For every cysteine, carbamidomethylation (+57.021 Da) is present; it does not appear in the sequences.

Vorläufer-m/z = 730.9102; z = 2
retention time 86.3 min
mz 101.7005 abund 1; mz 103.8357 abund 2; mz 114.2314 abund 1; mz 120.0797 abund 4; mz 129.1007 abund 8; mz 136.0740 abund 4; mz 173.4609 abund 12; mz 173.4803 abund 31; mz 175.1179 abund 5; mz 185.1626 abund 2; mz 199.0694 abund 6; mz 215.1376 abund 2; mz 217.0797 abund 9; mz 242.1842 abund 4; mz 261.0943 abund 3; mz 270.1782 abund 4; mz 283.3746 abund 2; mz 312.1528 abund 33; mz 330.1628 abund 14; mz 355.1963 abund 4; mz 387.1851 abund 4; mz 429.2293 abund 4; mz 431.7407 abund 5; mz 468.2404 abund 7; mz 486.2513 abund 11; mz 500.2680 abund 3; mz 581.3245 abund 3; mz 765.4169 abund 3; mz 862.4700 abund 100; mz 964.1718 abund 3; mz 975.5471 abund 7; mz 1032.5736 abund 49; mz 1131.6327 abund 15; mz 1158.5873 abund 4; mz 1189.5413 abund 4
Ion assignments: y1 +R = 175.1179, y6 = 765.4169, y7 +P = 862.4700, y7++ = 431.7407, y8 +I = 975.5471, y9 +G = 1032.5736, y10 +V = 1131.6327, b2 +DT = 217.0797, b3 +L = 330.1628, b4 +V = 429.2293, b5 +G = 486.2513, b2-H2O = 199.0694, b3-H2O = 312.1528, b5-H2O = 468.2404, b6-H2O = 581.3245, int TL = 215.1376, int LVG = 270.1782, imm Y = 136.0740
First choice: DTLVGIPTYVLNR (secure)
Modified residues: none
Matched intensity: 75%
Precursor neutral mass: 1459.806 Da

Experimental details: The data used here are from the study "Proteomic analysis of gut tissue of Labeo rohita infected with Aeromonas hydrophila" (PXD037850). In terms of species, the sample is from Labeo rohita. Experimental condition: material: intestine tissue; treatment: vehicle (PBS injection); time: 48 hours post infection. The enzyme used for digestion was trypsin. MS/MS on Orbitrap Fusion, fragmentation by HCD.